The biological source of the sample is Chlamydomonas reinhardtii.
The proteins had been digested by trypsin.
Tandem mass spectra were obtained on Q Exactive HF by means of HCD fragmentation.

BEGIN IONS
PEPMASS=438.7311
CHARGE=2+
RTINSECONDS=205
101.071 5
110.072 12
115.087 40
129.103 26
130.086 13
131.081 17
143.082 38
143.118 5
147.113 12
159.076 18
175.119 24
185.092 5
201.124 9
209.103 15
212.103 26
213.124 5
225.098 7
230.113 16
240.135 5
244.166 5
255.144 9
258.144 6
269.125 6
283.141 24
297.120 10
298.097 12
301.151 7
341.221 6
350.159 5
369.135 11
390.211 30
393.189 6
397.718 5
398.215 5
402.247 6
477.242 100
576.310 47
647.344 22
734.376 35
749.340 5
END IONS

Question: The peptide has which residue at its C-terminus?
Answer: Residue: arginine (R).

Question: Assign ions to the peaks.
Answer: y1 at 175.119 | y4 at 390.211 | y5 at 477.242 | y6 at 576.310 | y7 at 647.344 | y8 at 734.376 | b2 at 143.082 | b3 at 230.113 | b4 at 301.151 | b3-H2O at 212.103 | b4-H2O at 283.141 | a2 at 115.087 | internal-AS-CO at 131.081 | internal-AS at 159.076 | internal-SAV-H2O at 240.135 | internal-SAV at 258.144

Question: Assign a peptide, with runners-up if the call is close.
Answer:
#1 AASAVSGASR (prob. 99%)

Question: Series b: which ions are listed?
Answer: b2, b3 and b4.

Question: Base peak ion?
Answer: m/z 477.242, ion y5, the last 5 residues (SGASR), charge 1+.

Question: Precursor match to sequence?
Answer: The theoretical m/z is 438.7303, which gives an error of +1.8 ppm.